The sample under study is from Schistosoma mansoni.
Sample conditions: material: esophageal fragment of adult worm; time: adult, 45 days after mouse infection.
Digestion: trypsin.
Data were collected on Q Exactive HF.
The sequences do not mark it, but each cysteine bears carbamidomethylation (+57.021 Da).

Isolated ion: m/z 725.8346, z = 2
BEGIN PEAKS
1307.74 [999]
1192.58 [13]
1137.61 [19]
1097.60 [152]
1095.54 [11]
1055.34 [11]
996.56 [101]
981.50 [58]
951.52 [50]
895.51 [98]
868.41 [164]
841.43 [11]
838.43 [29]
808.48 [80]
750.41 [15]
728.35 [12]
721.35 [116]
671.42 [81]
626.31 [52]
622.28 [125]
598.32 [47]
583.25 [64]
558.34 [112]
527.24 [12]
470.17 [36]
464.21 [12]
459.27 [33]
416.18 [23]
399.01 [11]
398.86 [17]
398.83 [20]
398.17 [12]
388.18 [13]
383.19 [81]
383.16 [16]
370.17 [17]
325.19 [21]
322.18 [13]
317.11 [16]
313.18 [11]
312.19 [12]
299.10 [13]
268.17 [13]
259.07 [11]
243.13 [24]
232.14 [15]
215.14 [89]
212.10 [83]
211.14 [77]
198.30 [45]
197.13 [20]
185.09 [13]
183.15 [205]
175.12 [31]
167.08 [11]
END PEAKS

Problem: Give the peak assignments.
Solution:
  175.12 y1
  464.21 y4
  622.28 y6
  721.35 y7
  868.41 y8
  981.50 y9
  1095.54 y10
  259.07 b2
  470.17 b4
  583.25 b5

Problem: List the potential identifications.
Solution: [Gln->pyro-Glu]-QM[Oxidation]PNLFVSASSDR
Conf.: firm
Probable second peptide in the scan: ELPLGDSGVPITTSHIVNIGR [z=3] - y2 232.14, b2 243.13, y4 459.27, y5 558.34, y6 671.42, y7 808.48, y8 895.51, y9 996.56, y10 1097.60, y12 1307.74